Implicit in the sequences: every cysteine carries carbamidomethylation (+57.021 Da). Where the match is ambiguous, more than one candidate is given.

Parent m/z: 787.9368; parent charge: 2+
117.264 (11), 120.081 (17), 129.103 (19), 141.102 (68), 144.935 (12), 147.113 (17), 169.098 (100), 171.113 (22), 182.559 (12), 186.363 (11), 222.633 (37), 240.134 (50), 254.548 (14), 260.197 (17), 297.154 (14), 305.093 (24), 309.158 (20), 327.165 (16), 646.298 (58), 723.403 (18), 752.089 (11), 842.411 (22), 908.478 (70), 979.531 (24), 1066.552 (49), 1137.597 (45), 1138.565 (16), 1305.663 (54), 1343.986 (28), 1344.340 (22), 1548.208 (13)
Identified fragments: 147.113: y1; 260.197: y2; 723.403: y7; 908.478: y9; 979.531: y10; 1066.552: y11; 1137.597: y12; 171.113: b2; 129.103: y1-H2O; 240.134: internal-PAA; 327.165: internal-PAAS; 120.081: imm(F)
Best match: IGVPAASAGQSASFALK [99%]
Elemental formula: C70H115N19O22 | Monoisotopic mass: 1573.8464 Da | Precursor error: +8.0 ppm | Explained intensity: 40% | Bond coverage: 8 of 16 | Protein match: Tr-type G domain-containing protein (SMACR_07872, A0A8S8ZCQ3) | Position in protein: 495-511 | Observed mass: 1573.859 Da

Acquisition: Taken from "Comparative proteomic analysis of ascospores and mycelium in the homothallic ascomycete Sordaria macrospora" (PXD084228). The sample comes from Sordaria macrospora. Mycelium (liquid SWG, 4 days) or ascospores (solid SWG, 9-12 days) ground in liquid nitrogen, lysed; 12% SDS-PAGE lanes cut into 6 slices, in-gel digestion, C18 STAGE tips; nanoLC C18 on Q Exactive HF, data-dependent top-10 HCD. The sample: genotype: wild type; medium: SWG medium. Peptides were produced with trypsin as the protease. The peptide ions were fragmented by HCD; the mass spectrometer was Q Exactive HF.